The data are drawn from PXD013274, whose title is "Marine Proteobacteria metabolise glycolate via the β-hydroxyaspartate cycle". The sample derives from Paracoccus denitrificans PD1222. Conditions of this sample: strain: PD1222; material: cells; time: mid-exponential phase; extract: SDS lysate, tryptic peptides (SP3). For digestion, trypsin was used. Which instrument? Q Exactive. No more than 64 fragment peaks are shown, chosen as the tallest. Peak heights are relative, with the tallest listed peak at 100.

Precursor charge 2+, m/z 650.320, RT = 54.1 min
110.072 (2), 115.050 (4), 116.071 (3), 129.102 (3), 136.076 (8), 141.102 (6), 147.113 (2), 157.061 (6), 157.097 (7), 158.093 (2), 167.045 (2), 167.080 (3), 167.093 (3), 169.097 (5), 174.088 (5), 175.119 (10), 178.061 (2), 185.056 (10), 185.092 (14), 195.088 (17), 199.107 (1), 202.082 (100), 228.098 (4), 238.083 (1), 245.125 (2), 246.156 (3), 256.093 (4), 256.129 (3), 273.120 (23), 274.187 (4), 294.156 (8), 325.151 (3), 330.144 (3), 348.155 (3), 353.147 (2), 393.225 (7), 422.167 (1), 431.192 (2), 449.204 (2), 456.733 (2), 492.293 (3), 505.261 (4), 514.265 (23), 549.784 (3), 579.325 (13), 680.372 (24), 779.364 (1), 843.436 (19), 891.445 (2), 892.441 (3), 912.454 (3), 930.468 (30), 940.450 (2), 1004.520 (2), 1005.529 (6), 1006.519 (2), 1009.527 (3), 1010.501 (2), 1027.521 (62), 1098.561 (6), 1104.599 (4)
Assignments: y1 +R 175.119, y2 +A 246.156, y3 +F 393.225, y4 +V 492.293, y5 +S 579.325, y6 +T 680.372, y7 +Y 843.436, y8 +S 930.468, y9 +P 1027.521, y9²⁺ 514.265, y10 +A 1098.561, y10²⁺ 549.784, b2 +SN 202.082, b3 +A 273.120, y1-NH3 158.093, y8-H2O 912.454, y8-H2O²⁺ 456.733, y9-NH3 1010.501, y9-H2O²⁺ 505.261, b2-NH3 185.056, b3-NH3 256.093, b4-NH3 353.147, a2 174.088, a3 245.125, AP-CO internal 141.102, PS-CO internal 157.097, PS-H2O internal 167.080, AP internal 169.097, PS internal 185.092, APS internal 256.129, PSY-H2O internal 330.144, PSY internal 348.155, PSYT internal 449.204, Imm-Y 136.076
Plausible peptides:
- SNAPSYTSVFAR: confident
Explained intensity: 82%
Protein match: 1-deoxy-D-xylulose-5-phosphate synthase (dxs, A1AZ20)
Position in protein: 321-332
Species: Paracoccus denitrificans